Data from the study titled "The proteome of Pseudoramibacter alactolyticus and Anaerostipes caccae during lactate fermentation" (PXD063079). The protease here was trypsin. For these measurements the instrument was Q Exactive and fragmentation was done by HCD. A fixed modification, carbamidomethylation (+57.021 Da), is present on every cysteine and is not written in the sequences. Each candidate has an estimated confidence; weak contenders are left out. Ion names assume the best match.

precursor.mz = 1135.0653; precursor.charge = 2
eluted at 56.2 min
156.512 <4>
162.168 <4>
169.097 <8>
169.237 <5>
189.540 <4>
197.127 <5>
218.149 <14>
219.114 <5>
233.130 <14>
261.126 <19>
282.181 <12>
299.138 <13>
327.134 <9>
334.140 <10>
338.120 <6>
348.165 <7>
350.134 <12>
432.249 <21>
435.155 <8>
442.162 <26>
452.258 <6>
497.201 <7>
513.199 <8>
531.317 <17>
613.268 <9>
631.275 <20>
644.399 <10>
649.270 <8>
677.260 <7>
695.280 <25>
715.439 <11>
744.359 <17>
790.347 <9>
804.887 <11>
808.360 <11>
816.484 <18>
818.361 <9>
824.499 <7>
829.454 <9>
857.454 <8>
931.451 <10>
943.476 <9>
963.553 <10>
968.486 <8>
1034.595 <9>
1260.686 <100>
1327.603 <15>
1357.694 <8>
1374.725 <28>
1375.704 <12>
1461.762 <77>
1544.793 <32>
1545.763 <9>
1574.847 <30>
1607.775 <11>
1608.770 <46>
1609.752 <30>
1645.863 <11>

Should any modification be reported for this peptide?
Yes. What should be reported: oxidation on M1 and oxidation on M5.

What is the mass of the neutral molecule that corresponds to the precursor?
Neutral mass = 2 × (m/z − 1.00728) = 2268.116 Da.

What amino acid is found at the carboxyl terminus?
K, that is, lysine.

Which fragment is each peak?
y2 +AK	218.15
y4 +DV	432.25
y5 +V	531.32
y6 +L	644.40
y7 +A	715.44
y8 +T	816.48
y9 +F	963.55
y10 +A	1034.60
y12 +PE	1260.69
y13 +N	1374.73
y14 +S	1461.76
y15 +I	1574.85
y16 +A	1645.86
b2 +M[Oxidation]L	261.13
b3 +S	348.17
b6 +EM[Oxidation]A	695.28
b7 +I	808.36
y13-NH3	1357.69
b6-CH4SO	631.28
b6-H2O	677.26
b7-CH4SO	744.36
b7-H2O	790.35
a2	233.13
internal AF	219.11
internal SNP	299.14
internal SEM[Oxidation]A	435.16

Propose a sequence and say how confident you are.
M[Oxidation]LSEM[Oxidation]AISNPEAFTALVDVAK [99%]

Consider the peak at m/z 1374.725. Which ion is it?
m/z 1374.725, ion y13, the last 13 residues (NPEAFTALVDVAK), charge 1+.

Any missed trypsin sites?
None.